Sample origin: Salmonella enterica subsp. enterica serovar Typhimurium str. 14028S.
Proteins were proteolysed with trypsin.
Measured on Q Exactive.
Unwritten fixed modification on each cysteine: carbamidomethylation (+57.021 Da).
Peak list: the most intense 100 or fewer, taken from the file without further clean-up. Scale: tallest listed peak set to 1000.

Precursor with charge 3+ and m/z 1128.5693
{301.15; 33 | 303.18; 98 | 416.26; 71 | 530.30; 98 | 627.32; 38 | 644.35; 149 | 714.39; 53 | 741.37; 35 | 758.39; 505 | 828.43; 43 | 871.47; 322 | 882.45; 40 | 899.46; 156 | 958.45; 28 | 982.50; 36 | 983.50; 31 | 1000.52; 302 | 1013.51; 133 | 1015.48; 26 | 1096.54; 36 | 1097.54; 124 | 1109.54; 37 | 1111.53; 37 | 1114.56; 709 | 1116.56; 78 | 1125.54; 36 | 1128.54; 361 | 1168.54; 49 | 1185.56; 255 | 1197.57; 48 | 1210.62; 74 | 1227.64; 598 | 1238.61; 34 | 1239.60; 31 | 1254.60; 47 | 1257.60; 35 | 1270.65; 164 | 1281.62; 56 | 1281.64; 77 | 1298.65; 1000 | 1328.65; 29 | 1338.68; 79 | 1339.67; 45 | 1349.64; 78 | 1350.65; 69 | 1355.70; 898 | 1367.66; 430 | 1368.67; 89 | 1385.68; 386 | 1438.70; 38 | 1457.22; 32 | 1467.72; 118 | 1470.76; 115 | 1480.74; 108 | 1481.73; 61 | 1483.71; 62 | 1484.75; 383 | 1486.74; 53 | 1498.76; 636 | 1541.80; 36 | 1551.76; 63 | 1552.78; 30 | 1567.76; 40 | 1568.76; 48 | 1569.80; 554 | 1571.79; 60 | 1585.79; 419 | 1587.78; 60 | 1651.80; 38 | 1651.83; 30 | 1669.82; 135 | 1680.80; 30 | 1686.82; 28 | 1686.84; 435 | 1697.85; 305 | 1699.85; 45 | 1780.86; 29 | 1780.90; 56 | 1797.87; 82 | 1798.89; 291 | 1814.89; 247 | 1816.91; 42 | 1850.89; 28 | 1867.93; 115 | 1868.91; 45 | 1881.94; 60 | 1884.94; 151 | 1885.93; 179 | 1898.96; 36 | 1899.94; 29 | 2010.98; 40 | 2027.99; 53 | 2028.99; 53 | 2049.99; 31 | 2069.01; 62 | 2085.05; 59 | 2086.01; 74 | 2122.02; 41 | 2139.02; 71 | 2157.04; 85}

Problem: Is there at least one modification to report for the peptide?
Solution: Negative.

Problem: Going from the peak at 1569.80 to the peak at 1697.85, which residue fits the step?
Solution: The observed gap, 128.05, agrees with the residue mass of glutamine (Q), 128.06.

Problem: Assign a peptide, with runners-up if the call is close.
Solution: GLTQASRNANDGISIAQTTEGALNEINNNLQR
Certainty: 99%

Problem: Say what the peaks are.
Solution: 301.15 internal-TQA, 303.18 y2, 416.26 y3, 530.30 y4, 627.32 y5-NH3, 644.35 y5, 714.39 b7, 741.37 y6-NH3, 758.39 y6, 828.43 b8, 871.47 y7, 882.45 b9-NH3, 899.46 b9, 1000.52 y8, 1013.51 b10, 1096.54 y9-H2O, 1097.54 y9-NH3, 1114.56 y9, 1185.56 b12, 1210.62 y10-NH3, 1227.64 y10, 1270.65 a13, 1281.62 b13-NH3, 1298.65 b13, 1338.68 y12-NH3, 1339.67 y12-NH3 iso1, 1355.70 y12, 1367.66 b14-H2O, 1368.67 b14-H2O iso1, 1385.68 b14, 1457.22 y27^2, 1467.72 y13-NH3, 1470.76 a15, 1480.74 b15-H2O, 1484.75 y13, 1498.76 b15, 1541.80 a16, 1568.76 y14-NH3, 1569.80 b16, 1585.79 y14, 1669.82 y15-NH3, 1686.84 y15, 1697.85 b17, 1780.90 b18-H2O, 1797.87 y16-NH3, 1798.89 b18, 1814.89 y16, 1867.93 y17-H2O, 1868.91 y17-H2O iso1, 1881.94 b19-H2O, 2010.98 b20-H2O, 2086.01 b21, 2157.04 b22

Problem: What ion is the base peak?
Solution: m/z 1298.65, ion b13, the first 13 residues (GLTQASRNANDGI), charge 1+.

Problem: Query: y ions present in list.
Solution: y2, y3, y4, y5, y6, y7, y8, y9, y10, y12, y13, y14, y15, y16 and y27.

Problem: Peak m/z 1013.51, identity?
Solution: That peak, m/z 1013.51, is b10: the first 10 residues (GLTQASRNAN), charge 1+.